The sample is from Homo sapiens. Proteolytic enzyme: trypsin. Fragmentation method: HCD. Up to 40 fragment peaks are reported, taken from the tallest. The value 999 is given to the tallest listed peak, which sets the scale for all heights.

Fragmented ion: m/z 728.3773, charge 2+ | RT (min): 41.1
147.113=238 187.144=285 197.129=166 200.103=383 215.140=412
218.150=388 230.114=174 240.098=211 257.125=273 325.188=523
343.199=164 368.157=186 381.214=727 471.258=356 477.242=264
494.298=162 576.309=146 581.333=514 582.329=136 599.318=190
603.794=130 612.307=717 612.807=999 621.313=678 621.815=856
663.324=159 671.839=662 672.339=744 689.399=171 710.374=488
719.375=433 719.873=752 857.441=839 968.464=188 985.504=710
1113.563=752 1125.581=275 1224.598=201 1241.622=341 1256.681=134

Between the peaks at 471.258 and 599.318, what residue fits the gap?
The spacing of 128.060 matches glutamine (Q), whose residue mass is 128.059.

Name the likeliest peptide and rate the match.
ITQQQFQ(+0.98)SIYAK, 99%

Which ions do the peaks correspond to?
* 147.11 = y1
* 187.14 = a2
* 197.13 = b2-H2O
* 215.14 = b2
* 218.15 = y2
* 230.11 = int. TQ
* 257.13 = int. QQ
* 325.19 = b3-H2O
* 343.20 = b3
* 381.21 = y3
* 471.26 = b4
* 494.30 = y4
* 581.33 = y5
* 599.32 = b5
* 612.31 = y10-H2O(2+)
* 612.81 = y10-NH3(2+)
* 621.31 = y10(2+)
* 621.82 = y10(2+) 13C
* 663.32 = y11-NH3(2+)
* 671.84 = y11(2+)
* 672.34 = y11(2+) 13C
* 710.37 = y6
* 719.38 = p-H2O(2+)
* 719.87 = p-NH3(2+)
* 857.44 = y7
* 985.50 = y8
* 1113.56 = y9
* 1224.60 = y10-NH3
* 1241.62 = y10